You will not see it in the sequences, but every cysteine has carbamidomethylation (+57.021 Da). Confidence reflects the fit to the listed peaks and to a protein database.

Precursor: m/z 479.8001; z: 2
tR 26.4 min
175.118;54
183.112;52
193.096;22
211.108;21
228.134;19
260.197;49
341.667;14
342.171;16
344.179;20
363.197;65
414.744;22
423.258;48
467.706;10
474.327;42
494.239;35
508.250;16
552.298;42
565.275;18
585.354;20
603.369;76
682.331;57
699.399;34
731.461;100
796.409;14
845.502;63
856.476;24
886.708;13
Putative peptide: LNKETLLK 99%
Elemental formula: C43H79N11O13 | Monoisotopic mass: 957.5859 Da | Error: -0.2 ppm | Cleavages seen: 5 of 7 | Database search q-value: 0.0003 | Observed mass: 957.586 Da | Residues whose order the peaks leave open: T5-L6, L7-K8
Ion assignments: 211.108 [b(2)-NH3]; 228.134 [b(2)]; 260.197 [y(2)]; 344.179 [internal-ETL]; 414.744 [y(7)-NH3++]; 423.258 [y(7)++]; 474.327 [y(4)]; 585.354 [y(5)-H2O]; 603.369 [y(5)]; 699.399 [b(6)]; 731.461 [y(6)]; 845.502 [y(7)]

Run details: Derived from Salmo salar. The sample: material: blood plasma. Cleavage enzyme: trypsin. MS instrument: Q Exactive.